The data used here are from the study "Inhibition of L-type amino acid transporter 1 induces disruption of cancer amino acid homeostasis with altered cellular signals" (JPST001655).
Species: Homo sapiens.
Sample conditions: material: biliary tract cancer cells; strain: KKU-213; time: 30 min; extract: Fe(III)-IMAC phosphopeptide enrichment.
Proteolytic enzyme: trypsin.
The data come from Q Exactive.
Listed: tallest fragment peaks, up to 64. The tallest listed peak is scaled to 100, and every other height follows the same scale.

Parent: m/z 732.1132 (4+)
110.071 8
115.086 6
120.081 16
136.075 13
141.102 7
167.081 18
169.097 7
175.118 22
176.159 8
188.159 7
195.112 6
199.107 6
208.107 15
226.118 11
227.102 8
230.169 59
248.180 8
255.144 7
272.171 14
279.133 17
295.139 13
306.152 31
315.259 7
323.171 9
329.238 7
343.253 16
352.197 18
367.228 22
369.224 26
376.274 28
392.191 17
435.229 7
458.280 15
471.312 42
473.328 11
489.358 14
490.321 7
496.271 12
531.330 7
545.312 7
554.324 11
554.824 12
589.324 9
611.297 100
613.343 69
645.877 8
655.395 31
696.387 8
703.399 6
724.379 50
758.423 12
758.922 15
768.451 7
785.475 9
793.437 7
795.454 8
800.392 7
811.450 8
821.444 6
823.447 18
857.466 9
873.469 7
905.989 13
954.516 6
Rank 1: [TMT6plex]-HEDLVPPAGS[Phospho]PELS[Phospho]PPQPLFRPR
Confidence in the match: strong
Modifications: a TMT 6/10/11-plex tag on the N-terminus, phosphorylation on S10 and phosphorylation on S14 | Formula: C123[13C]4H200N33[15N]O41P2 | Precursor mass error: +1.6 ppm | Share of listed intensity explained: 45% | Backbone bonds with an ion: 9 of 22 | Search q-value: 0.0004 | Precursor neutral mass: 2924.424 Da
Assignments: 175.12 = y1, 272.17 = y2, 785.48 = y6, 554.32 = y9²⁺, 367.23 = b1, 496.27 = b2, 611.30 = b3, 306.15 = b3²⁺, 724.38 = b4, 823.45 = b5, 255.14 = y2-NH3, 768.45 = y6-NH3, 758.42 = y13-H3PO4²⁺, 696.39 = a4, 795.45 = a5, 226.12 = PAG internal, 323.17 = PPQ internal, 110.07 = Imm-H, 120.08 = Imm-F, 230.17 = intact tag, 554.82 = y9²⁺ M+1, 758.92 = y13-H3PO4²⁺ M+1